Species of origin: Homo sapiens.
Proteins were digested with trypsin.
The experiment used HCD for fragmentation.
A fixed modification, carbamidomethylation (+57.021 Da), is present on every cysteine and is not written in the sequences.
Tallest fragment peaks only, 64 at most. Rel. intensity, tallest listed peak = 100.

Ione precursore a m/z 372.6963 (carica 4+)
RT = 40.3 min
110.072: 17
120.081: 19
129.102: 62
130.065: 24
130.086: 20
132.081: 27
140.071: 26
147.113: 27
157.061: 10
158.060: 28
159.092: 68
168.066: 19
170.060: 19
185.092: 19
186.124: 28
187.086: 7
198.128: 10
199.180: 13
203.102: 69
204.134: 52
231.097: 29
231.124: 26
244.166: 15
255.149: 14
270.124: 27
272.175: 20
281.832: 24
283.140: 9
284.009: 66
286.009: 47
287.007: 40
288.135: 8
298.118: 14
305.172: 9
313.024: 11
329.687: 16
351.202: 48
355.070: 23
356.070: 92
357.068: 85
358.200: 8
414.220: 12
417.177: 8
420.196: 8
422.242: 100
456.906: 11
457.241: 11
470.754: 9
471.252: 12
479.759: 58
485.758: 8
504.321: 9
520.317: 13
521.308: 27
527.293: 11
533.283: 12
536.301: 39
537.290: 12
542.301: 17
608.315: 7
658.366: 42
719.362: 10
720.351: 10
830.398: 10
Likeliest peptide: TEWLDGKHVAFGK, very strong, 99%
Modified residues: none
Matched intensity: 47%
Bonds covered: 10 of 12
Observed mass: 1486.756 Da
Residues whose order the peaks leave open: T1-E2, G6-K7
Fragment annotation:
110.072: 17 "Imm-H"
120.081: 19 "Imm-F"
129.102: 62 "y1-H2O+"
130.065: 24 "none"
130.086: 20 "y1-NH3+"
132.081: 27 "none"
140.071: 26 "none"
147.113: 27 "y1+"
157.061: 10 "none"
158.060: 28 "none"
159.092: 68 "Imm-W"
168.066: 19 "none"
170.060: 19 "none"
185.092: 19 "none"
186.124: 28 "y2-H2O+"
187.086: 7 "none"
198.128: 10 "none"
199.180: 13 "none"
203.102: 69 "a2+"
204.134: 52 "y2+"
231.097: 29 "b2+"
231.124: 26 "none"
244.166: 15 "none"
255.149: 14 "none"
270.124: 27 "none"
272.175: 20 "none"
281.832: 24 "y8+++"
283.140: 9 "none"
284.009: 66 "none"
286.009: 47 "none"
287.007: 40 "none"
288.135: 8 "none"
298.118: 14 "none"
305.172: 9 "none"
313.024: 11 "none"
329.687: 16 "y6++"
351.202: 48 "y3+"
355.070: 23 "none"
356.070: 92 "none"
357.068: 85 "none"
358.200: 8 "none"
414.220: 12 "none"
417.177: 8 "b3+"
420.196: 8 "none"
422.242: 100 "y4+"
456.906: 11 "none"
457.241: 11 "none"
470.754: 9 "y9-H2O++"
471.252: 12 "none"
479.759: 58 "y9++"
485.758: 8 "none"
504.321: 9 "none"
520.317: 13 "none"
521.308: 27 "y5+"
527.293: 11 "y10-H2O++"
533.283: 12 "none"
536.301: 39 "y10++"
537.290: 12 "none"
542.301: 17 "none"
608.315: 7 "none"
658.366: 42 "y6+"
719.362: 10 "none"
720.351: 10 "none"
830.398: 10 "b7+"